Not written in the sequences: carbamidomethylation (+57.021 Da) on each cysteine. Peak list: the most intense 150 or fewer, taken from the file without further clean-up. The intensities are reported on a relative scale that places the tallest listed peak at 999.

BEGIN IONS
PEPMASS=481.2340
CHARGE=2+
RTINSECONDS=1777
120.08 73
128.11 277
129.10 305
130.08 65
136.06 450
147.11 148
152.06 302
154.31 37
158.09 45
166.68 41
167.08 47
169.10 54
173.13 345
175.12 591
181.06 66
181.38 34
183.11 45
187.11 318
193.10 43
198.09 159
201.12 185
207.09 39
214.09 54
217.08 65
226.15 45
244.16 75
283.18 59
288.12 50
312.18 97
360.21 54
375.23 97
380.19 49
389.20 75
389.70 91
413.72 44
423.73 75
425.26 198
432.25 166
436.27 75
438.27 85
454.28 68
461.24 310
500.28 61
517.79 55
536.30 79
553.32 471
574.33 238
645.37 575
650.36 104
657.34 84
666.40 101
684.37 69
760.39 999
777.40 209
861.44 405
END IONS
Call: NT[Phospho]LQLHR (confidence 0.99)
PTMs: phosphorylation on T2 | Matched intensity: 21% | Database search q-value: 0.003 | Protein match: Large ribosomal subunit protein eL15 (RPL15, P61313) | Residues: 196-202 | Species: Homo sapiens
Interpreted peaks: 175.12 (y1), 312.18 (y2), 425.26 (y3), 553.32 (y4), 666.40 (y5), 158.09 (y1-17), 536.30 (y4-17), 375.23 (y6-98^2+), 198.09 (b2-98)
Probable co-eluting peptide: VTDALNATR (2+, m/z 480.76): 201.12 (b2), 461.24 (y4), 574.33 (y5), 645.37 (y6), 760.39 (y7), 861.44 (y8)

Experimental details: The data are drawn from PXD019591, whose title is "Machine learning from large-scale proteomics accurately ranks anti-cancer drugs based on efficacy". Sampled organism(s): Homo sapiens. Sample conditions: material: cancer cell line. Digestion: trypsin. The mass spectrometer used for acquisition was Q Exactive Plus.